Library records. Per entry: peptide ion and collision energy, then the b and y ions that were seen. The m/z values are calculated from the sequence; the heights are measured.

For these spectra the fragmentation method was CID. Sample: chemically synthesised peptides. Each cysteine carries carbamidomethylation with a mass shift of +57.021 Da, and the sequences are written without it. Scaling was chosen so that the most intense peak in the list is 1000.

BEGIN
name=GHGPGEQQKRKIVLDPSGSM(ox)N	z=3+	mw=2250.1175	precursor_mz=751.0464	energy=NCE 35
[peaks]
822.452, 1000 = b15++
608.234, 363 = y6+
1029.026, 342 = y19++
1000.515, 105 = y18++
986.522, 83 = b19++
1060.039, 70 = b20++
943.006, 66 = b18++
708.397, 58 = b13++
723.261, 55 = y7+
914.495, 49 = b17++
764.939, 40 = b14++
658.863, 38 = b12++
935.414, 20 = y9+
858.957, 13 = y15++
836.345, 13 = y8+
280.096, 12 = y2+
252.109, 12 = b3+
666.851, 10 = y12++
424.150, 9 = y4+
951.989, 9 = y17++
535.226, 9 = b6+
602.321, 8 = b11++
367.128, 7 = y3+
919.438, 7 = b9+
406.183, 7 = b5+
791.343, 6 = b8+
870.979, 6 = b16++
923.478, 5 = y16++
511.182, 5 = y5+
1048.498, 4 = y10+
538.273, 4 = b10++
1176.593, 4 = y11+
794.927, 3 = y14++
1075.539, 2 = b10+
1316.718, 1 = b12+
1643.898, 1 = b15+
349.162, 1 = b4+
396.175, 1 = b8++
1097.555, 1 = y20++
588.800, 1 = y11++
1332.694, 1 = y12+
460.223, 1 = b9++
268.117, 1 = b6++
1415.787, 1 = b13+
332.146, 1 = b7++
1203.634, 1 = b11+
END

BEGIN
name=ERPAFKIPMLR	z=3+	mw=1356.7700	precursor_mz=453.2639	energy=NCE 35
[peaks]
516.296, 1000 = y4+
421.748, 748 = b7++
258.652, 217 = y4++
729.404, 201 = b6+
601.309, 125 = b5+
629.380, 90 = y5+
315.194, 81 = y5++
842.488, 62 = b7+
419.243, 57 = y3+
365.206, 27 = b6++
288.203, 21 = y2+
286.151, 19 = b2+
592.336, 16 = b10++
536.820, 13 = y9++
379.241, 11 = y6++
175.119, 10 = y1+
757.475, 7 = y6+
535.794, 7 = b9++
470.274, 6 = b8++
614.871, 6 = y10++
383.204, 2 = b3+
301.158, 2 = b5++
227.624, 1 = b4++
488.294, 1 = y8++
210.125, 1 = y3++
1070.582, 1 = b9+
192.106, 1 = b3++
904.544, 1 = y7+
END

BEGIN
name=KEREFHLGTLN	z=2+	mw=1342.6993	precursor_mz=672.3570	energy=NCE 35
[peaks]
606.330, 1000 = b10++
654.357, 443 = y6+
549.788, 267 = b9++
940.500, 255 = b7+
827.416, 238 = b6+
470.754, 132 = b7++
608.309, 92 = y10++
543.289, 81 = b4+
517.298, 81 = y5+
690.357, 74 = b5+
499.264, 73 = b8++
414.212, 57 = b6++
414.246, 57 = b3+
1098.569, 52 = b9+
997.521, 52 = b8+
930.468, 45 = y8+
801.425, 42 = y7+
1086.569, 39 = y9+
246.145, 37 = y2+
1215.612, 28 = y10+
404.214, 27 = y4+
1211.653, 15 = b10+
347.193, 8 = y3+
401.216, 7 = y7++
258.145, 7 = b2+
345.682, 2 = b5++
END

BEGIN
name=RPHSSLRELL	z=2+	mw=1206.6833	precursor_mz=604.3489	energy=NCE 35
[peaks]
538.802, 1000 = b9++
530.330, 486 = y4+
565.284, 278 = b5+
1051.589, 245 = y9+
477.772, 216 = y8++
478.252, 216 = b4+
417.738, 208 = b7++
254.161, 203 = b2+
526.298, 172 = y9++
954.537, 160 = y8+
817.478, 139 = y7+
409.243, 136 = y7++
245.186, 60 = y2+
678.368, 59 = b6+
391.220, 56 = b3+
374.229, 51 = y3+
730.446, 47 = y6+
963.512, 42 = b8+
1076.596, 30 = b9+
322.211, 20 = y5++
283.146, 17 = b5++
643.414, 17 = y5+
834.469, 11 = b7+
END

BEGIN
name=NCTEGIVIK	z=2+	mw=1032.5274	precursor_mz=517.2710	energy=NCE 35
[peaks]
759.461, 1000 = y7+
275.081, 362 = b2+
658.413, 298 = y6+
460.250, 225 = y8++
359.265, 193 = y3+
529.371, 161 = y5+
260.197, 68 = y2+
887.429, 58 = b8+
505.171, 56 = b4+
675.277, 45 = b6+
774.345, 42 = b7+
376.129, 35 = b3+
472.349, 21 = y4+
562.193, 13 = b5+
919.492, 10 = y8+
147.113, 8 = y1+
380.234, 7 = y7++
236.678, 1 = y4++
265.189, 1 = y5++
END

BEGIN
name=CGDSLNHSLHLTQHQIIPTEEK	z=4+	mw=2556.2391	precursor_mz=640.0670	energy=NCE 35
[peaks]
576.934, 1000 = b15+++
603.298, 628 = y5+
614.629, 494 = b16+++
829.467, 441 = y7+
800.868, 440 = b14++
780.736, 416 = y20+++
977.981, 399 = b17++
716.383, 314 = y6+
742.394, 283 = y19+++
534.248, 260 = b14+++
787.420, 168 = y13++
547.796, 157 = y9++
525.283, 140 = y13+++
276.155, 133 = y2+
921.439, 133 = b16++
761.371, 129 = b20+++
561.243, 127 = b10++
799.743, 110 = y21+++
652.323, 110 = b17+++
732.338, 108 = b13++
718.891, 102 = y12++
617.785, 100 = b11++
864.897, 100 = b15++
591.988, 96 = y15+++
611.825, 85 = y10++
479.266, 68 = y8++
479.596, 68 = y12+++
333.086, 68 = b3+
713.383, 64 = y18+++
662.349, 63 = y11++
957.525, 61 = y8+
887.478, 57 = y15++
984.420, 55 = b9+
533.202, 42 = b5+
506.246, 42 = y4+
668.309, 40 = b12++
804.385, 38 = b21+++
871.336, 33 = b8+
436.172, 33 = b8++
784.304, 32 = b7+
492.714, 31 = b9++
843.962, 30 = y14++
302.153, 27 = y5++
420.118, 26 = b4+
488.561, 25 = b13+++
956.008, 24 = y16++
218.059, 23 = b2+
1094.584, 22 = y9+
405.198, 21 = y3+
445.875, 20 = b12+++
412.193, 20 = b11+++
562.977, 20 = y14+++
415.237, 19 = y7++
374.498, 17 = b10+++
647.245, 16 = b6+
408.219, 15 = y10+++
1077.031, 12 = b19++
1121.479, 12 = b10+
1026.508, 11 = b18++
1069.571, 10 = y18++
684.674, 9 = b18+++
365.533, 4 = y9+++
203.103, 4 = y3++
1463.670, 4 = b13+
1222.643, 2 = y10+
1141.553, 2 = b20++
637.674, 2 = y16+++
1170.601, 2 = y20++
1323.690, 2 = y11+
1113.087, 1 = y19++
END

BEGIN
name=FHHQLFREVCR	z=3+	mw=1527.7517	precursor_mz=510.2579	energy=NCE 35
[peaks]
622.819, 1000 = y9++
285.135, 251 = b2+
554.290, 96 = y8++
490.261, 25 = y7++
422.194, 19 = b3+
691.349, 17 = y10++
548.278, 13 = b8++
434.218, 11 = y3+
433.719, 9 = y6++
663.336, 8 = b5+
550.252, 6 = b4+
175.119, 5 = y1+
677.827, 5 = b10++
563.261, 5 = y4+
483.756, 5 = b7++
360.185, 4 = y5++
597.812, 4 = b9++
275.630, 3 = b4++
979.514, 2 = y7+
335.150, 2 = y2+
810.405, 2 = b6+
332.172, 1 = b5++
719.362, 1 = y5+
211.600, 1 = b3++
168.078, 1 = y2++
END

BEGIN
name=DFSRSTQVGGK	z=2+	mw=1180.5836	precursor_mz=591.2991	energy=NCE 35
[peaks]
533.786, 1000 = y10++
921.442, 214 = b8+
261.156, 154 = y3+
822.374, 139 = b7+
978.464, 118 = b9+
1035.485, 110 = b10+
360.224, 99 = y4+
676.362, 65 = y7+
460.251, 62 = y9++
204.134, 35 = y2+
506.236, 33 = b4+
694.315, 30 = b6+
919.496, 27 = y9+
488.283, 12 = y5+
263.103, 12 = b2+
832.464, 10 = y8+
416.735, 8 = y8++
489.736, 7 = b9++
518.246, 7 = b10++
411.691, 5 = b7++
350.135, 4 = b3+
347.661, 3 = b6++
244.645, 3 = y5++
338.685, 2 = y7++
593.268, 1 = b5+
297.138, 1 = b5++
1066.564, 1 = y10+
295.169, 1 = y6++
END

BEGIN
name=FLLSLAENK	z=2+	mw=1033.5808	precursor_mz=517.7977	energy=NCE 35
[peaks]
774.436, 1000 = y7+
774.440, 1000 = b7+
661.352, 441 = y6+
261.156, 430 = y2+
261.160, 430 = b2+
461.235, 259 = y4+
461.276, 259 = b4+
574.320, 181 = y5+
574.360, 181 = b5+
374.244, 109 = b3+
390.198, 53 = y3+
645.397, 51 = b6+
387.721, 43 = y7++
444.263, 29 = y8++
887.520, 23 = y8+
888.483, 16 = b8+
331.179, 2 = y6++
147.113, 1 = y1+
287.663, 1 = y5++
END